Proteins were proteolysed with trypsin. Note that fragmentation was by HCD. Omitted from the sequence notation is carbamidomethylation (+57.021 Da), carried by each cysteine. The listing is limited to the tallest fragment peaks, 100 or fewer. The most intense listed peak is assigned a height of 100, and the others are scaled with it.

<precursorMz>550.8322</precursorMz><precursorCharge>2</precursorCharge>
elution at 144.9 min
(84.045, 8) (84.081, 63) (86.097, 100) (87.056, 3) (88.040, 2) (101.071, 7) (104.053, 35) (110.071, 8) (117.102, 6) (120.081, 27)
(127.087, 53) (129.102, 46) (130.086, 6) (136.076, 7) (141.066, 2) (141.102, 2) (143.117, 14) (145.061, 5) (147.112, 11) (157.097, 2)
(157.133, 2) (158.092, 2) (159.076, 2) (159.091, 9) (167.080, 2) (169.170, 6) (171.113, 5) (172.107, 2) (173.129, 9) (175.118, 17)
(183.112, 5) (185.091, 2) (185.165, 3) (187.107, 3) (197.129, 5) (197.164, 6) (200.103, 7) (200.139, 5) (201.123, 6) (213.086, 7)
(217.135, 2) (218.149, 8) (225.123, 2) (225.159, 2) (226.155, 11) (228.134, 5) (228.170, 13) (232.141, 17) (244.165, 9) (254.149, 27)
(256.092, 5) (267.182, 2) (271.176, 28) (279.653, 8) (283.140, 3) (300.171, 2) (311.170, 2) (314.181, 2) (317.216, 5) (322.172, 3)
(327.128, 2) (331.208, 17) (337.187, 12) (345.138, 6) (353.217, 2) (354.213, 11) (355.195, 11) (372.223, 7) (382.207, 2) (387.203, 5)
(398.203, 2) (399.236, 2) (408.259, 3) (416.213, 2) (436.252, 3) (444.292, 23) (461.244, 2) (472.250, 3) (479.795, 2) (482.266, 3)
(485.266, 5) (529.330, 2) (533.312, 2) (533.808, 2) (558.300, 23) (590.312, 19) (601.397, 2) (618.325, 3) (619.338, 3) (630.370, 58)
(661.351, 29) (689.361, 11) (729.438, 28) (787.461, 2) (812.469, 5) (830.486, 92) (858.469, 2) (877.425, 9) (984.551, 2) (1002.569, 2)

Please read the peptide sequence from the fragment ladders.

The precursor m/z of 550.8322 at charge 2+ translates to a neutral mass of 1099.650 Da.

The y-ion series, read from the C-terminus, with a start of 19.018 (water plus a proton):
y1 175.118: +156.100 = R
y2 232.141: +57.023 = G
y3 331.208: +99.067 = V
y4 444.292: +113.084 = L/I
y5 630.370: +186.078 = W
y6 729.438: +99.068 = V
y7 830.486: +101.048 = T
Last y -> MH+ (whole peptide): 270.17 = a stretch of undetermined residues

b series from the N-terminal end, starting value H+ (1.007):
b? 271.176: +270.169 = a stretch of undetermined residues
b? 372.223: +101.047 = T

That gives [gap 270.169]TVWLVGR; these steps do not settle the rest. Each L may be isoleucine.

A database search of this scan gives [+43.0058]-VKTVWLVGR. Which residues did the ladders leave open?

270.169 Da is [+43.0058]-VK, whose residues add up to 270.169.
Peptide mass: 1099.650 Da (calculated).

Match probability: 0.99
Ions assigned: 175.118 [y1] | 232.141 [y2] | 331.208 [y3] | 444.292 [y4] | 630.370 [y5] | 729.438 [y6] | 830.486 [y7] | 479.795 [y8++] | 271.176 [b2] | 372.223 [b3] | 158.092 [y1-NH3] | 314.181 [y3-NH3] | 812.469 [y7-H2O] | 254.149 [b2-NH3] | 354.213 [b3-H2O] | 355.195 [b3-NH3] | 129.102 [int VG-CO] | 157.097 [int VG] | 173.129 [int TV-CO] | 183.112 [int TV-H2O] | 201.123 [int TV] | 300.171 [int WL] | 387.203 [int TVW] | 399.236 [int VWL] | 84.081 [immonium K-NH3] | 86.097 [immonium L/I] | 159.091 [immonium W]